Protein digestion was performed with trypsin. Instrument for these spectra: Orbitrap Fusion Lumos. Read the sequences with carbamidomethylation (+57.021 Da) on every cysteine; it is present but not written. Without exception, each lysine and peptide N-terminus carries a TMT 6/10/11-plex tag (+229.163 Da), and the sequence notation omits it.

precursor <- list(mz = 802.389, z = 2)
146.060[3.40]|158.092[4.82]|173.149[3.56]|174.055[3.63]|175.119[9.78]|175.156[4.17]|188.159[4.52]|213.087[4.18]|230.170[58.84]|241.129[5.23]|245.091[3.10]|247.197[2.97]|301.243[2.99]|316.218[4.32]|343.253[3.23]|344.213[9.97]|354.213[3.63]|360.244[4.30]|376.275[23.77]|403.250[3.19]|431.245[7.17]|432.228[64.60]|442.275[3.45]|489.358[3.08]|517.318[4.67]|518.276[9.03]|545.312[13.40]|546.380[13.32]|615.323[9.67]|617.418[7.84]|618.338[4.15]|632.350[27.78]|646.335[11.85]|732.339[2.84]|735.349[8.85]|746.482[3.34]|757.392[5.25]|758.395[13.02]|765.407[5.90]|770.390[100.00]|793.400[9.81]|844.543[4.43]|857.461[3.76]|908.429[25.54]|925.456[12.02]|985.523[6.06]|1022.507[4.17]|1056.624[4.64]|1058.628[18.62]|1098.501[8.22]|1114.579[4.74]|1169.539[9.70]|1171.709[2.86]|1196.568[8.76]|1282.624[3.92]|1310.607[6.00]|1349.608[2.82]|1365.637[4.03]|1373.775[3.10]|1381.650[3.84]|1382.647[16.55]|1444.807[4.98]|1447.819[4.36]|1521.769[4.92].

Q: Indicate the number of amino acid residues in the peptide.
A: Residue count: 11.

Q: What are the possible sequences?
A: NSSQFDW[+3.9949]ALM[+15.9949]R - 0.90

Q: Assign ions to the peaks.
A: y1-NH3 = 158.092, y1 = 175.119, cleaved tag = 230.170, a1 = 316.218, b1 = 344.213, a2 = 403.250, b2 = 431.245, y4-CH4SO = 442.275, b3 = 518.276, a4 = 618.338, y5-CH4SO = 632.350, b4 = 646.335, a5 = 765.407, precursor-CH4SO(2+) = 770.390, b5 = 793.400, b6 = 908.429, y8-CH4SO = 1022.507, b7 = 1098.501, b8 = 1169.539, y10-CH4SO = 1196.568, b9 = 1282.624

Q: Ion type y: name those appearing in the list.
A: y1.

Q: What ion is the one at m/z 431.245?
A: m/z 431.245 is due to b2, that is, the first 2 residues (NS), charge 1+.